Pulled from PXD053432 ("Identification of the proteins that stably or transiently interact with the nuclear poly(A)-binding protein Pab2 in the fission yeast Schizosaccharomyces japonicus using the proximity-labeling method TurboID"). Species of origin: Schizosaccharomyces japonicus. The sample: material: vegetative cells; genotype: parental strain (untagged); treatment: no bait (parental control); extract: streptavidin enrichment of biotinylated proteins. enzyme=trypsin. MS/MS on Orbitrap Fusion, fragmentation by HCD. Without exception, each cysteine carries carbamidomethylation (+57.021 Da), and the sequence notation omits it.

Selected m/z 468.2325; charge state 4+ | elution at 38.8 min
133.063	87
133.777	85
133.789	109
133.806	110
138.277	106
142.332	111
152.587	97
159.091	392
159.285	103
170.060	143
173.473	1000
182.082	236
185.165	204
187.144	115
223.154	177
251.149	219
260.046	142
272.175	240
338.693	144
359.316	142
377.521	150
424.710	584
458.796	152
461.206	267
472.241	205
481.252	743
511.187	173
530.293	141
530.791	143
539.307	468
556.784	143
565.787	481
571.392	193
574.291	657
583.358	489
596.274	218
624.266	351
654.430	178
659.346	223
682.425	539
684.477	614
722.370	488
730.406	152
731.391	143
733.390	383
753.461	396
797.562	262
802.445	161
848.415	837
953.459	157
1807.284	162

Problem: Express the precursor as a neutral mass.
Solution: Multiplying (m/z − 1.00728) by 4 gives a neutral mass of 1868.901 Da.

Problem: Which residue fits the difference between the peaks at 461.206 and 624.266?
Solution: The gap equals 163.060 and corresponds to tyrosine (Y), which has a residue mass of 163.063.

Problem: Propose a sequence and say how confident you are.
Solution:
1) IM(+15.99)AEYVWIDGHNHLR - 0.99

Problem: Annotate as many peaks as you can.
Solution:
159.091 W immonium
424.710 y7^2
461.206 b4
472.241 y8-H2O^2
481.252 y8^2
511.187 internal M(+15.99)AEY
539.307 y4
565.787 y9-NH3^2
574.291 y9^2
596.274 a5
624.266 b5
659.346 y5-NH3
733.390 y6
848.415 y7

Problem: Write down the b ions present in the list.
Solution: b4 and b5.

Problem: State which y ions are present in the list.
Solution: y4, y6, y7, y8 and y9.

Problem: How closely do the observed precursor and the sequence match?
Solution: Since the calculated m/z is 468.2321, the error works out to +0.9 ppm.